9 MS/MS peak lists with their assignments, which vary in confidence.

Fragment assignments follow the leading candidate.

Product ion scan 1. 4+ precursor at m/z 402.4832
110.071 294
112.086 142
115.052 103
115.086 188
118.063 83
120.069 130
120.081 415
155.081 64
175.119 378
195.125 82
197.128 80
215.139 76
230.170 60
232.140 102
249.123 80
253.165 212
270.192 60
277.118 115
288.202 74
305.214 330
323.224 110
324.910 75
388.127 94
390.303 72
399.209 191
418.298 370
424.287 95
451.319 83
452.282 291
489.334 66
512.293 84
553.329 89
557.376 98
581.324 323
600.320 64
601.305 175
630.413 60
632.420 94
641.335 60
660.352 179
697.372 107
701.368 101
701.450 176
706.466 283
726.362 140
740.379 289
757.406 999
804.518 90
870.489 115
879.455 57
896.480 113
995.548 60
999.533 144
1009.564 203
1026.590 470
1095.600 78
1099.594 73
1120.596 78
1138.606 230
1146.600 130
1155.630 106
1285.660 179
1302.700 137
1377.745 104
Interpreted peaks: 757.406 [y8] | 1026.590 [y10] | 120.081 [imm. F] | 175.119 [y1] | 305.214 [tag ion] | 581.324 [b2] | 452.282 [b1] | 740.379 [y8-NH3] | 1138.606 [y11-NH3] | 1009.564 [y10-NH3] | 660.352 [y7] | 112.086 [imm. R-NH3] | 896.480 [y9-NH3] | 1155.630 [y11] | 232.140 [y2] | 424.287 [a1] | 553.329 [a2] | 155.081 [int. PG] | 270.192 [int. LR]
Candidates, best first: {"(tmtpro)-FELRPGSGGR(me)GR": 0.80}

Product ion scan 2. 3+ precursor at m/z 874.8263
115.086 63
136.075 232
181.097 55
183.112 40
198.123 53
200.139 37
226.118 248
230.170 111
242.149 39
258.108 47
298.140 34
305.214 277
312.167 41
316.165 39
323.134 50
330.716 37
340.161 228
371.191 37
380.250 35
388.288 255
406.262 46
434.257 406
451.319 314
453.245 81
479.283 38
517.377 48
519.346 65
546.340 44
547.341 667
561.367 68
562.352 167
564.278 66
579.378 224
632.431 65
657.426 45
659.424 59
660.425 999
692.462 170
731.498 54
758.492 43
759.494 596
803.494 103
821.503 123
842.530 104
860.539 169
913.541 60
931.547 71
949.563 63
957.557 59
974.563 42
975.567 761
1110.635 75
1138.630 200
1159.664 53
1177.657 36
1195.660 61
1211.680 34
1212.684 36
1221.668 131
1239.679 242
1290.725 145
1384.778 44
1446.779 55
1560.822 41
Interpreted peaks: 660.425 [b3] | 975.567 [b6] | 547.341 [b2] | 759.494 [b4] | 434.257 [b1] | 451.319 [y1] | 305.214 [tag ion] | 226.118 [int. PQ] | 136.075 [imm. Y] | 340.161 [int. PQN] | 579.378 [y2] | 1138.630 [b7] | 692.462 [y3] | 860.539 [b5] | 562.352 [y2-NH3] | 1221.668 [b8] | 821.503 [y4] | 842.530 [b5-H2O] | 803.494 [y4-H2O] | 453.245 [int. PQNL] | 1110.635 [a7] | 931.547 [y5-H2O] | 561.367 [y2-H2O] | 632.431 [a3] | 519.346 [a2] | 949.563 [y5] | 957.557 [b6-H2O] | 1446.779 [b10] | 181.097 [int. T(-h2o)P] | 731.498 [a4] | 198.123 [int. PQ-CO] | 1159.664 [y7-NH3] | 258.108 [int. QE] | 406.262 [a1] | 1384.778 [y9-NH3] | 1560.822 [b11] | 242.149 [int. LQ] | 371.191 [int. LQE]
Candidates, best first: {"(tmtpro)-EIIVTDYT(-h2o)PQNLQELQK(tmtpro)": 0.70}

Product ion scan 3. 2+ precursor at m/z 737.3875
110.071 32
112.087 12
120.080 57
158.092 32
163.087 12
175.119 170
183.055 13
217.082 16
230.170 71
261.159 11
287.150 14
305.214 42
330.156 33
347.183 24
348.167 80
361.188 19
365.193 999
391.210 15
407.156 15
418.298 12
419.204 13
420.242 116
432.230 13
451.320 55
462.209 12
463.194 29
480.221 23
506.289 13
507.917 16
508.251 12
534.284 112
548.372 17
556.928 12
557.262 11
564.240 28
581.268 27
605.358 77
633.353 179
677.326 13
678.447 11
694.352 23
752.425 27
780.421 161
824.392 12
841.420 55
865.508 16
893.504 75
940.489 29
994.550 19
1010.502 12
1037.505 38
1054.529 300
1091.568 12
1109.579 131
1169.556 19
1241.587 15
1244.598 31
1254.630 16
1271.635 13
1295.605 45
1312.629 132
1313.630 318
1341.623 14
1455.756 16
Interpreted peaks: 365.193 [y2] | 1054.529 [y8] | 633.353 [b3] | 175.119 [y1] | 780.421 [b4] | 1109.579 [b7] | 420.242 [b1] | 534.284 [b2] | 348.167 [y2-NH3] | 605.358 [a3] | 893.504 [b5] | 120.080 [imm. F] | 841.420 [y6] | 305.214 [tag ion] | 1037.505 [y8-NH3] | 158.092 [y1-NH3] | 463.194 [y3-NH3] | 940.489 [y7] | 564.240 [y4-NH3] | 581.268 [y4] | 752.425 [a4] | 347.183 [y2-H2O] | 480.221 [y3] | 694.352 [y5] | 361.188 [int. NVF] | 994.550 [b6] | 217.082 [int. TD] | 865.508 [a5] | 407.156 [int. TDW(kyn)] | 677.326 [y5-NH3] | 506.289 [a2] | 1091.568 [b7-H2O] | 824.392 [y6-NH3] | 462.209 [y3-H2O] | 112.087 [imm. R-NH3] | 261.159 [int. FL]
Candidates, best first: {"(tmtpro)-DNVFLTDW(kyn)R": 0.90}
Matched intensity: 75%
Backbone bonds with an ion: 8 of 8

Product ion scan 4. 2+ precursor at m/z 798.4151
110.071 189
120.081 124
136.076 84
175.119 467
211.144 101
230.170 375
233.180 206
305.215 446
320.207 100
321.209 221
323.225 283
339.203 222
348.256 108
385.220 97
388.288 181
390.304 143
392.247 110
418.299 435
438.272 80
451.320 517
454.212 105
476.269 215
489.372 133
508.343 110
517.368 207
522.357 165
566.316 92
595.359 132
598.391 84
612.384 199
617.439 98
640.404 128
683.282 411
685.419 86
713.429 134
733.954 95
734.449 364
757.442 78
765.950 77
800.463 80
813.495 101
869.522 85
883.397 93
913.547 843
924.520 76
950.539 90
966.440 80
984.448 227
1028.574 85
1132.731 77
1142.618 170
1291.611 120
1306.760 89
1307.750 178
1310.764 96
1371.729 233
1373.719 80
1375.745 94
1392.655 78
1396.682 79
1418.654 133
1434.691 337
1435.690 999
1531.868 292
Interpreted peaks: 913.547 [y8] | 175.119 [y1] | 305.215 [tag ion] | 683.282 [b4] | 984.448 [b7] | 339.203 [int. PIQ] | 612.384 [y5] | 1142.618 [y11] | 713.429 [y6] | 595.359 [y5-NH3] | 454.212 [b1] | 385.220 [y3-NH3] | 883.397 [b6] | 1028.574 [y9] | 438.272 [int. PIQV] | 966.440 [b7-H2O] | 800.463 [y7]
Candidates, best first: {"[+304.2071]-C[+45.9877]GGDLSTPIQVR": 0.90}

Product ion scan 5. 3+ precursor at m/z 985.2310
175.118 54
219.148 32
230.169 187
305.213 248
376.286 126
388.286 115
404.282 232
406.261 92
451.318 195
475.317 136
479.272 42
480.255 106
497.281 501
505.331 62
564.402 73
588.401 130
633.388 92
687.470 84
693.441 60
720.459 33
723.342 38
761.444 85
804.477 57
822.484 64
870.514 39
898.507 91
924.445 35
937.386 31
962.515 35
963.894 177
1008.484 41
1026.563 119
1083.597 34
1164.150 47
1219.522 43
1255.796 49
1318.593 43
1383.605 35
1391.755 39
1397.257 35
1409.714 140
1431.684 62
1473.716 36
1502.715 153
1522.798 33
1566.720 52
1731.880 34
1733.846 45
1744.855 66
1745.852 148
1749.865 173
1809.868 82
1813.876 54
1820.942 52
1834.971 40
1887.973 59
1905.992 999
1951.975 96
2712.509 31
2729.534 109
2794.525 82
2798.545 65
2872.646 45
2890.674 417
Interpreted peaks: 305.213 [tag ion] | 451.318 [y1] | 1026.563 [b6] | 406.261 [b1] | 633.388 [b3] | 898.507 [b5] | 761.444 [b4] | 564.402 [y2] | 822.484 [y4] | 505.331 [b2] | 693.441 [y3] | 804.477 [y4-H2O] | 870.514 [a5]
Candidates, best first: {"(tmtpro)-TVQQHQM(ox)VNQALK(tmtpro)EEIK(tmtpro) as its M+1 isotope": 0.90}
Matched intensity: 19%
Backbone bonds with an ion: 10 of 16

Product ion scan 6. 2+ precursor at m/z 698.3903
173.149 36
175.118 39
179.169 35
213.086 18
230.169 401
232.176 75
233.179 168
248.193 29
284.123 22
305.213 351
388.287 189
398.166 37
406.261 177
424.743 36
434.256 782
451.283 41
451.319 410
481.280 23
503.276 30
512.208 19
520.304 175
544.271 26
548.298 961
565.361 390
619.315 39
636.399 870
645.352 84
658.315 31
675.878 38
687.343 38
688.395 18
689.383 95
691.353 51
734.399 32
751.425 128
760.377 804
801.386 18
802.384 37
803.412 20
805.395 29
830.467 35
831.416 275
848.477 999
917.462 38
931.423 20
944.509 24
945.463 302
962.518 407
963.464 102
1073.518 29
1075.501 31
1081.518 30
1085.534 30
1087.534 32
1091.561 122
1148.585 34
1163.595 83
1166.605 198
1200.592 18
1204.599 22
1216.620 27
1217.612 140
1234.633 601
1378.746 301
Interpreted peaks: 848.477 [y5] | 548.298 [b2] | 636.399 [y3] | 760.377 [b4] | 434.256 [b1] | 451.319 [y1] | 962.518 [y6] | 565.361 [y2] | 305.213 [tag ion] | 945.463 [b6] | 831.416 [b5] | 406.261 [a1] | 520.304 [a2] | 751.425 [y4] | 689.383 [precursor-H2O^2] | 645.352 [b3] | 917.462 [a6] | 398.166 [int. NPN(deam)A] | 424.743 [y5^2] | 734.399 [y4-NH3] | 284.123 [int. PN(deam)A] | 213.086 [int. PN(deam)]
Candidates, best first: {"(tmtpro)-ENPN(deam)ANK(tmtpro)": 0.99}
Matched intensity: 69%
Backbone bonds with an ion: 6 of 6

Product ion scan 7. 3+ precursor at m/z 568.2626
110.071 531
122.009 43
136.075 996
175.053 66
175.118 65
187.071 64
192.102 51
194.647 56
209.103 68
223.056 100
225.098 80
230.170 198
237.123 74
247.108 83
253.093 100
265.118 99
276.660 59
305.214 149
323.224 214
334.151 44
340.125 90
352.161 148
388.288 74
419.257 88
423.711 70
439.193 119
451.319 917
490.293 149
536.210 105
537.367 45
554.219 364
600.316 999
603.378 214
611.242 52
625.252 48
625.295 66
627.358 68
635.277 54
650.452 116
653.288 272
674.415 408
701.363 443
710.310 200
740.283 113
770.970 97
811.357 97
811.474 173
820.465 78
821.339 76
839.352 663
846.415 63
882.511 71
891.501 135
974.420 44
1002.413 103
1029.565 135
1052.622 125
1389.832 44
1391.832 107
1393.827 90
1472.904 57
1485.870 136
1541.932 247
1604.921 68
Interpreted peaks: 600.316 [y2] | 136.075 [imm. Y] | 451.319 [y1] | 839.352 [b8] | 110.071 [imm. H] | 701.363 [y3] | 554.219 [b5] | 653.288 [b6] | 710.310 [b7] | 305.214 [tag ion] | 352.161 [b3] | 439.193 [b4] | 536.210 [b5-H2O] | 1002.413 [b9] | 253.093 [int. DH] | 265.118 [int. YT] | 811.357 [a8] | 340.125 [int. DHS] | 247.108 [int. YT-H2O] | 225.098 [int. HS] | 821.339 [b8-H2O] | 237.123 [int. YT-CO] | 423.711 [y4-H2O^2] | 625.295 [a6] | 187.071 [int. GE] | 846.415 [y4-H2O] | 635.277 [b6-H2O] | 334.151 [b3-H2O] | 974.420 [a9]
Candidates, best first: {"VDHSDVGEYTC[+45.9877]K[+304.2071]": 0.90}

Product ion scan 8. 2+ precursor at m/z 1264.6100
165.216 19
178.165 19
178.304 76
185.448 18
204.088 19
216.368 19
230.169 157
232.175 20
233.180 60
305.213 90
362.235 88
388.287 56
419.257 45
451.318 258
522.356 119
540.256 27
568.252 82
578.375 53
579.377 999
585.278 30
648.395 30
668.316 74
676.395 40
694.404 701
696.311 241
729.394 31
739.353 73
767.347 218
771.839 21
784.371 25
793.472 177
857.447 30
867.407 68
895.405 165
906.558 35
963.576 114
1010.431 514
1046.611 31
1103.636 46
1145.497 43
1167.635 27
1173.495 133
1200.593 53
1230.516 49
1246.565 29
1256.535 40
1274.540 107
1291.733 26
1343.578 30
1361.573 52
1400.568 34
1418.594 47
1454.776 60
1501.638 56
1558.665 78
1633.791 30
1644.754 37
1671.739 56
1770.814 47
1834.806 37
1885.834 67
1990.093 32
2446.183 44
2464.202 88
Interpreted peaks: 579.377 [y3] | 694.404 [y4] | 1010.431 [b7] | 451.318 [y1] | 696.311 [b4] | 767.347 [b5] | 793.472 [y5] | 895.405 [b6] | 1173.495 [b8] | 522.356 [y2] | 963.576 [y7] | 1274.540 [b9] | 305.213 [tag ion] | 362.235 [b1] | 568.252 [b3] | 668.316 [a4] | 739.353 [a5] | 867.407 [a6] | 1885.834 [b16-CH4SO] | 1454.776 [y12-CH4SO] | 1671.739 [b14-CH4SO] | 1501.638 [b12-CH4SO] | 1361.573 [b10] | 1770.814 [b15-CH4SO] | 1418.594 [b11] | 1103.636 [y9-CH4SO] | 419.257 [b2] | 1145.497 [a8] | 1256.535 [b9-H2O] | 676.395 [y4-H2O] | 1834.806 [b15] | 906.558 [y6] | 1046.611 [y8-CH4SO] | 1633.791 [y13] | 540.256 [a3] | 1167.635 [y9]
Candidates, best first: {"[+304.2071]-GGC[+45.9877]QAQDYTSGM[+15.9949]GIVN[+0.9840]GAK[+304.2071]": 0.90}

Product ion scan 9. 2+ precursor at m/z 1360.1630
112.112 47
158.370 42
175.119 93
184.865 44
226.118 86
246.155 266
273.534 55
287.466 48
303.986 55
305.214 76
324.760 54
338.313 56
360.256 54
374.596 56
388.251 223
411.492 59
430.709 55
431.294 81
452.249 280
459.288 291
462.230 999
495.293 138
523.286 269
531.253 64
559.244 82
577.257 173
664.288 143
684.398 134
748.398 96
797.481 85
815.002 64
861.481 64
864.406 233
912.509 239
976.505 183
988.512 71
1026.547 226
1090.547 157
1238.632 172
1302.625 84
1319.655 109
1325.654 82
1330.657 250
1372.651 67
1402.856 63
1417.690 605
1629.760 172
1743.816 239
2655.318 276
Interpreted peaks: 462.230 [y4] | 1417.690 [y13] | 459.288 [b2-CH4SO] | 452.249 [b1] | 523.286 [b2] | 246.155 [y2] | 1330.657 [y12] | 1743.816 [y16] | 912.509 [b6-CH4SO] | 864.406 [y8] | 1026.547 [b7-CH4SO] | 976.505 [b6] | 577.257 [y5] | 1238.632 [b9-CH4SO] | 1629.760 [y15] | 1090.547 [b7] | 664.288 [y6] | 495.293 [a2] | 684.398 [b4-CH4SO] | 748.398 [b4] | 175.119 [y1] | 226.118 [int. PQ] | 797.481 [b5-CH4SO] | 1302.625 [b9] | 559.244 [y5-H2O] | 305.214 [tag ion] | 861.481 [b5]
Candidates, best first: {"(tmtpro)-M(ox)APQLDNPDSPQQISISN(deam)SEAR": 0.99}
Matched intensity: 77%
Backbone bonds with an ion: 14 of 21

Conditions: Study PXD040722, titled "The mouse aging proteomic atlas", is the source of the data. Derived from Mus musculus. The sample was digested using trypsin. Recorded on Orbitrap Fusion Lumos.